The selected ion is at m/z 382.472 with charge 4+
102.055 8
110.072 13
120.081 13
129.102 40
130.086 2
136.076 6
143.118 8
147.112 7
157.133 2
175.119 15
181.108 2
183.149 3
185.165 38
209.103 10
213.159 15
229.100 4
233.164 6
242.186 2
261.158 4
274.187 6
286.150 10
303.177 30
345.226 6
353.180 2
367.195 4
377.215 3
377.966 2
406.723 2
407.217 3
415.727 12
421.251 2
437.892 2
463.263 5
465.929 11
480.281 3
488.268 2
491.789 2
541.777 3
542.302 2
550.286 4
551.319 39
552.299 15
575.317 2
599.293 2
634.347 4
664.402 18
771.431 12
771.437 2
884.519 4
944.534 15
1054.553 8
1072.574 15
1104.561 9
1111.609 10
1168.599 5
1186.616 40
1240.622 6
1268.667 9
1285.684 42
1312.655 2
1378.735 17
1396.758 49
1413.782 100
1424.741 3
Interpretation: LKVNELREELQR 0.99
Mods: none
Chemical formula: C65H115N21O21
Calculated mass: 1525.8576 Da
Taxon: Homo sapiens
Neutral mass: 1525.859 Da
Stretches of unproven order: E5-L6, R7-E8
Ions assigned:
102.055 8 imm. E
110.072 13 unknown
120.081 13 unknown
129.102 40 unknown
130.086 2 unknown
136.076 6 unknown
143.118 8 unknown
147.112 7 unknown
157.133 2 unknown
175.119 15 y1+
181.108 2 unknown
183.149 3 unknown
185.165 38 unknown
209.103 10 unknown
213.159 15 unknown
229.100 4 unknown
233.164 6 unknown
242.186 2 b2+
261.158 4 unknown
274.187 6 unknown
286.150 10 y2-NH3+
303.177 30 y2+
345.226 6 unknown
353.180 2 unknown
367.195 4 unknown
377.215 3 unknown
377.966 2 parent-H2O++++
406.723 2 y6-H2O++
407.217 3 y6-NH3++
415.727 12 y6++
421.251 2 unknown
437.892 2 unknown
463.263 5 y7-H2O++
465.929 11 unknown
480.281 3 unknown
488.268 2 unknown
491.789 2 b8++
541.777 3 unknown
542.302 2 unknown
550.286 4 unknown
551.319 39 unknown
552.299 15 unknown
575.317 2 unknown
599.293 2 unknown
634.347 4 y10-H2O++
664.402 18 unknown
771.431 12 unknown
771.437 2 unknown
884.519 4 unknown
944.534 15 unknown
1054.553 8 unknown
1072.574 15 y8+
1104.561 9 unknown
1111.609 10 b9+
1168.599 5 y9-H2O+
1186.616 40 y9+
1240.622 6 unknown
1268.667 9 y10-NH3+
1285.684 42 y10+
1312.655 2 unknown
1378.735 17 unknown
1396.758 49 y11-NH3+
1413.782 100 y11+
1424.741 3 unknown

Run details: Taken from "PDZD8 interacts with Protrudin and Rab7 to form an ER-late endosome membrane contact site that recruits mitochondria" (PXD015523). The specimen is from Homo sapiens. The sample: strain: HCT116; material: cells; treatment: DSP crosslinking; extract: immunoprecipitation, on-bead tryptic digest. For digestion, trypsin was used. Acquisition instrument: Q Exactive Plus. Fragment m/z values are singly charged equivalents where a charge could be assigned, and as recorded otherwise.